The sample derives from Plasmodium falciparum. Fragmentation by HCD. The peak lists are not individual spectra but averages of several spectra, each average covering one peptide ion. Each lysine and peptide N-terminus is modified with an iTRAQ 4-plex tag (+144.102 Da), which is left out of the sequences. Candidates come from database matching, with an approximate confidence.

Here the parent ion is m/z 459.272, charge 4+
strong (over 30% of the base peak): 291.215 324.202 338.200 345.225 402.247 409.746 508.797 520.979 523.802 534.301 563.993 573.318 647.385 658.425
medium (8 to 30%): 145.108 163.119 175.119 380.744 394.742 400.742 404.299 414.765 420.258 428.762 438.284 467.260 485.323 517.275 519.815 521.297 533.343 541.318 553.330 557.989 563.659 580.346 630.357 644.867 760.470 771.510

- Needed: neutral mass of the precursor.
  1833.059 Da, i.e. (m/z − 1.00728) × 4.

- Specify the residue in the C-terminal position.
  Lysine (K)

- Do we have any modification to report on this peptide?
  Nope.

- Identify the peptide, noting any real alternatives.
  EKEIIDEIERK
Conf.: 98%

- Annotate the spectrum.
  291.22: y(1)+, 508.80: b(6)++, 409.75: y(5)++, 402.25: int(KE), 338.20: b(3)++, 523.80: y(7)++, 573.32: b(7)++, 520.98: y(10)+++, 345.23: y(4)++, 145.11: whole tag, 580.35: y(8)++, 400.74: y(5)-H2O++, 394.74: b(4)++, 467.26: y(6)++, 644.87: y(9)++

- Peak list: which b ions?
  b3, b4, b6 and b7.

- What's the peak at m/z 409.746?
  The signal at m/z 409.746 is annotated y(5)++: the last 5 residues (EIERK), charge 2+.

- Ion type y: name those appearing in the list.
  y1, y4, y5, y6, y7, y8, y9 and y10.